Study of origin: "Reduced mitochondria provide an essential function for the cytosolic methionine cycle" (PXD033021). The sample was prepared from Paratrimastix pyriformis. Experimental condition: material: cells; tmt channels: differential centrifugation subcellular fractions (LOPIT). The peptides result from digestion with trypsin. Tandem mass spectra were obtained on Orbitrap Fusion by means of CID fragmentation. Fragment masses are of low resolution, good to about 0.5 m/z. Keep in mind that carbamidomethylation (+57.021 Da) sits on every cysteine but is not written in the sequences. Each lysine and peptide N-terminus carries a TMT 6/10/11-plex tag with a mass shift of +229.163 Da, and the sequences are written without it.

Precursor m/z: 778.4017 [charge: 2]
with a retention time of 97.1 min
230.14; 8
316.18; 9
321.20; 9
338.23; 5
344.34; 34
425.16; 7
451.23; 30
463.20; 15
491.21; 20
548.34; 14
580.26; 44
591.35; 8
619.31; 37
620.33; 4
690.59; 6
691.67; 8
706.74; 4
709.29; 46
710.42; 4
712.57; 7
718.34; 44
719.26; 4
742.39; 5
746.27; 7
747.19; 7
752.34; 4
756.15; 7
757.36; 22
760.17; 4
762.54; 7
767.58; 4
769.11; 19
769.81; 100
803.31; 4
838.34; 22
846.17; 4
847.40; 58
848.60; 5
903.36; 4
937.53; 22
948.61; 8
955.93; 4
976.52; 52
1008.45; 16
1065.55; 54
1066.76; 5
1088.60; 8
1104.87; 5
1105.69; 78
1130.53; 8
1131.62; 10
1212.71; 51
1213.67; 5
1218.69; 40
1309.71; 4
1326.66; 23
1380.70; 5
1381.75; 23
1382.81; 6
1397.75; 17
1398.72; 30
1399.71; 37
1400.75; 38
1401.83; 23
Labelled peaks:
a1+: 316.18
y2-NH3+: 321.20
y2+: 338.23
b1+: 344.34
y3+: 451.23
a2+: 463.20
b2+: 491.21
b3+: 548.34
y4+: 580.26
a4+: 591.35
b4+: 619.31
b4+ iso1: 620.33
y5+: 709.29
y5+ iso1: 710.42
b5+: 718.34
b5+ iso1: 719.26
precursor-H2O++: 769.81
y6+: 838.34
b6+: 847.40
b6+ iso1: 848.60
y7+: 937.53
b7+: 976.52
y8+: 1008.45
y9+: 1065.55
b8-NH3+: 1088.60
b8+: 1105.69
y10+: 1212.71
y10+ iso1: 1213.67
b9+: 1218.69
b10+: 1381.75
b10+ iso1: 1382.81
Peptide call: NFGAVEEEIYR
Match confidence: 99%
Mods: only the fixed ones
Chemical formula: C67[13C]4H107N16[15N]O22
Theoretical neutral mass: 1554.7881 Da
Precursor mass error: +0.5 ppm
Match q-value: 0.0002
Protein match: Zinc finger protein (PAPYR_435, A0ABQ8UVP6)
Organism: Paratrimastix pyriformis